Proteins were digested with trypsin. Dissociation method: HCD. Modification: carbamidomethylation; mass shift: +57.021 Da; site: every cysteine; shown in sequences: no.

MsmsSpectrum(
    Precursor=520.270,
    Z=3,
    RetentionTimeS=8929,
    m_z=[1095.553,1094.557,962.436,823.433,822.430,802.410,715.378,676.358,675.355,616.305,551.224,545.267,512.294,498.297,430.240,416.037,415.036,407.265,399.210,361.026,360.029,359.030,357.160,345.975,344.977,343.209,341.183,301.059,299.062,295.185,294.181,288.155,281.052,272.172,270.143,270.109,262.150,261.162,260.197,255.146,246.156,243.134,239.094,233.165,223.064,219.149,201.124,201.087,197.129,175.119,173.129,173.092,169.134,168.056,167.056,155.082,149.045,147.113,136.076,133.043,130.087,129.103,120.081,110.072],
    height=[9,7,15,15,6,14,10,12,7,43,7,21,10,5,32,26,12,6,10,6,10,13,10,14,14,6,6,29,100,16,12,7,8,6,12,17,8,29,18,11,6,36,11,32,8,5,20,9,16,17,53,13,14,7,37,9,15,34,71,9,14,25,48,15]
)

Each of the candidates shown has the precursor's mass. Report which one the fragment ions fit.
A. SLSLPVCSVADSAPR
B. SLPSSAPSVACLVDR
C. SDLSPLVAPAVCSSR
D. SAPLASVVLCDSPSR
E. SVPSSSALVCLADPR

SLSLPVCSVADSAPR, labeled A. Number of matched b and y ions: 12 for A, 2 for B, 2 for C, 2 for D and 4 for E.

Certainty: 99%
Interpreted peaks: imm C(cam) (133.043), a2+ (173.129), y1+ (175.119), b2+ (201.124), y2-NH3+ (255.146), b3-H2O+ (270.143), y2+ (272.172), b3+ (288.155), y3+ (343.209), int(PVC) (357.160), y4+ (430.240), b5+ (498.297), y5+ (545.267), y6+ (616.305), y7+ (715.378), y8+ (802.410), y9+ (962.436)